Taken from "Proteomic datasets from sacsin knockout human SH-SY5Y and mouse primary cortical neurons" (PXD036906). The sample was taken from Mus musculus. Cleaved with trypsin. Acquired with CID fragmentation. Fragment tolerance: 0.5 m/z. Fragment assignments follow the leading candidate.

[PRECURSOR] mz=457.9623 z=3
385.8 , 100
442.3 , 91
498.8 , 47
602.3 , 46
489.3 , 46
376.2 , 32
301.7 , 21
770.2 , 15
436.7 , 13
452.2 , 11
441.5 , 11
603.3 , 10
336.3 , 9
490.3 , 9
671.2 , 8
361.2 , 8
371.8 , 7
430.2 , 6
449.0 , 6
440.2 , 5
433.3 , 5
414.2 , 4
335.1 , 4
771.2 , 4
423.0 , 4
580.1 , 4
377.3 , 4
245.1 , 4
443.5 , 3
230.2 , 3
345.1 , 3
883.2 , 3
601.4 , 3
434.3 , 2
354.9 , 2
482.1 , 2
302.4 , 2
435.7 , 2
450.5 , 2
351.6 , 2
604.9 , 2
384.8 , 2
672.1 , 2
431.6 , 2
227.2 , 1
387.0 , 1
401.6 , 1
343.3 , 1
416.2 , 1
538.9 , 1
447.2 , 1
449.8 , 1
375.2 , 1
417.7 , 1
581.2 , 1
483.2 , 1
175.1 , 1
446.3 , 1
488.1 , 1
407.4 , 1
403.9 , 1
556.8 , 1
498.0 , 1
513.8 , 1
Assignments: y1 = 376.2, y2 = 489.3, y2²⁺ = 245.1, y3 = 602.3, y3²⁺ = 301.7, b4 = 671.2, b4²⁺ = 336.3, b5 = 770.2, b5²⁺ = 385.8, b6 = 883.2, b6²⁺ = 442.3, b7²⁺ = 498.8, b6-H2O²⁺ = 433.3, parent-H2O³⁺ = 452.2, y1 M+1 = 377.3, y2 M+1 = 490.3, y3 M+1 = 603.3, b4 M+1 = 672.1, b5 M+1 = 771.2
Matches: {"(tmt)-VNNNVLIK(tmt)": 0.98}
Modifications: a TMT 6/10/11-plex tag on the N-terminus and a TMT 6/10/11-plex tag on K8
Theoretical neutral mass: 1370.8651 Da
Mass error: -0.0 ppm
Matched intensity: 78%
Backbone bonds with an ion: 4 of 7
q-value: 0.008
Species: Mus musculus
Precursor neutral mass: 1370.865 Da
Residues the ladder does not order: V1-N4